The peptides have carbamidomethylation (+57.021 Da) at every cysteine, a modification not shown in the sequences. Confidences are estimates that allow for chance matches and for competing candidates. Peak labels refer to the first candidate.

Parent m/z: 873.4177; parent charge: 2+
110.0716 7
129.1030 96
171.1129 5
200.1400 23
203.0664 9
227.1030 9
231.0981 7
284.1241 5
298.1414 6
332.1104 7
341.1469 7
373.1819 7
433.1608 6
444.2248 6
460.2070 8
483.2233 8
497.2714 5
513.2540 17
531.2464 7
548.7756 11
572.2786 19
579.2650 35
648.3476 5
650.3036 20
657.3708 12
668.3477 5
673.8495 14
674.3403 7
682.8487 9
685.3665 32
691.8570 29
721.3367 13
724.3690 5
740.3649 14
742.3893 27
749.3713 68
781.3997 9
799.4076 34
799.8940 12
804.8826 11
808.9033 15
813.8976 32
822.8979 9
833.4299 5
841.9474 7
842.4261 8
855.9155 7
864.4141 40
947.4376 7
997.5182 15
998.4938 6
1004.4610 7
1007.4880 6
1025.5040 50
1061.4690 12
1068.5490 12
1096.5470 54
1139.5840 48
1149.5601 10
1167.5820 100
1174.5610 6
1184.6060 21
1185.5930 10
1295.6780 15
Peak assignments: 1167.5820 (b12) | 749.3713 (b15++) | 1096.5470 (b11) | 1025.5040 (b10) | 1139.5840 (a12) | 864.4141 (p-H2O++) | 579.2650 (y5) | 799.4076 (b8) | 813.8976 (b16++) | 685.3665 (b6) | 691.8570 (b14++) | 742.3893 (b7) | 200.1400 (internal AK) | 650.3036 (y6) | 572.2786 (b5) | 513.2540 (b10++) | 1295.6780 (b13) | 808.9033 (y16++) | 997.5182 (a10) | 740.3649 (b15-H2O++) | 721.3367 (y7) | 799.8940 (y16-H2O++) | 1068.5490 (a11) | 657.3708 (a6) | 1061.4690 (y11) | 804.8826 (b16-H2O++) | 548.7756 (b11++) | 1149.5601 (b12-H2O) | 227.1030 (internal PE) | 203.0664 (internal SD) | 781.3997 (b8-H2O) | 682.8487 (b14-H2O++) | 460.2070 (internal KSDE) | 341.1469 (internal GGPE) | 373.1819 (b3) | 332.1104 (internal SDE) | 531.2464 (y11++) | 231.0981 (y2-H2O) | 1004.4610 (y10) | 947.4376 (y9) | 1174.5610 (y12) | 444.2248 (b4) | 1007.4880 (b10-H2O) | 298.1414 (internal PEA) | 433.1608 (y4-H2O) | 171.1129 (internal LG) | 724.3690 (b7-H2O) | 648.3476 (b13++) | 497.2714 (internal PEAAK) | 284.1241 (internal GPE) | 668.3477 (b6-NH3)
Suggested sequence: ESRAQLGGPEAAKSDET 0.99
Mods: none; Precursor mass error: -1.1 ppm; Matched intensity: 82%; Cleavages seen: 14 of 16; Organism: Homo sapiens; Neutral mass: 1744.821 Da; Termini: one end was not made by the enzyme; Stretches of unproven order: S2-R3, P9-E10

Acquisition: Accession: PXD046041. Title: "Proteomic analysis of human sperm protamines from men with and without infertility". Origin (species): Homo sapiens. Experimental condition: material: sperm; extract: acid-extracted protamines, gel bands of protamine 1 and 2. Digestion enzyme: chymotrypsin. Instrument of acquisition: Orbitrap Fusion Lumos.